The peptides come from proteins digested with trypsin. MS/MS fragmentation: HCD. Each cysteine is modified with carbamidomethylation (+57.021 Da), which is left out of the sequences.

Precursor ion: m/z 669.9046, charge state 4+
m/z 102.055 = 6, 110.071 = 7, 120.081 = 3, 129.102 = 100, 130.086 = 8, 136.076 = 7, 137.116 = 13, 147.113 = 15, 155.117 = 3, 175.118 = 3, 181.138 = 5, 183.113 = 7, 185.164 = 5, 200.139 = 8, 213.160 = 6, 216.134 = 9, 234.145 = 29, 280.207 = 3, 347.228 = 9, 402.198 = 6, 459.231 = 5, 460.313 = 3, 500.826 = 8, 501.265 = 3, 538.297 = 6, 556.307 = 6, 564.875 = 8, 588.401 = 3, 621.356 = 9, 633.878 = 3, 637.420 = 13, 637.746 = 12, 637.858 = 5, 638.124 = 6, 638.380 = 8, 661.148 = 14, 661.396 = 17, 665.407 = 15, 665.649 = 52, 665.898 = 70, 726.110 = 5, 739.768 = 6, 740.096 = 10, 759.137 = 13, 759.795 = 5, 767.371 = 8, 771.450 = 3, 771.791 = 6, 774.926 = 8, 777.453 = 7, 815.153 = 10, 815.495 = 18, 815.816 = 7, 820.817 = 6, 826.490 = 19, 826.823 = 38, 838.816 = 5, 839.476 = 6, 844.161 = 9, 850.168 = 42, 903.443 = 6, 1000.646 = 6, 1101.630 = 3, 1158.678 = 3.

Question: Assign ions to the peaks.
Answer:
m/z 147.11: y1 +K
m/z 234.15: y2 +S
m/z 347.23: y3 +I
m/z 460.31: y4 +I
m/z 588.40: y5 +K
m/z 1000.65: y9
m/z 500.83: y9 2+
m/z 564.88: y10 2+ +K
m/z 637.42: y17 3+
m/z 726.11: y19 3+ +HE
m/z 759.14: y20 3+ +V
m/z 826.49: y22 3+ +SD
m/z 850.17: y23 3+ +A
m/z 200.14: b2 +KA
m/z 402.20: b4 +SD
m/z 501.27: b5 +V
m/z 767.37: b7 +HE
m/z 774.93: b14 2+
m/z 621.36: b17 3+ +KGK
m/z 739.77: b20 3+ +NIK
m/z 777.45: b21 3+ +I
m/z 815.15: b22 3+ +I
m/z 844.16: b23 3+ +S
m/z 129.10: y1-H2O
m/z 130.09: y1-NH3
m/z 216.13: y2-H2O
m/z 183.11: b2-NH3
m/z 665.41: p-H2O 4+
m/z 665.65: p-NH3 4+
m/z 185.16: int VL-CO
m/z 213.16: int VL
m/z 102.06: Imm-E
m/z 110.07: Imm-H
m/z 665.90: p-NH3 4+ 13C
m/z 740.10: b20 3+ 13C
m/z 815.50: b22 3+ 13C
m/z 826.82: y22 3+ 13C

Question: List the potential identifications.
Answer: KASDVHEVRKVLGEKGKNIKIISK (confident, 99%)

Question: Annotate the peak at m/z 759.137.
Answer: Assignment for m/z 759.137: y20 3+, i.e. the last 20 residues (VHEVRKVLGEKGKNIKIISK), charge 3+.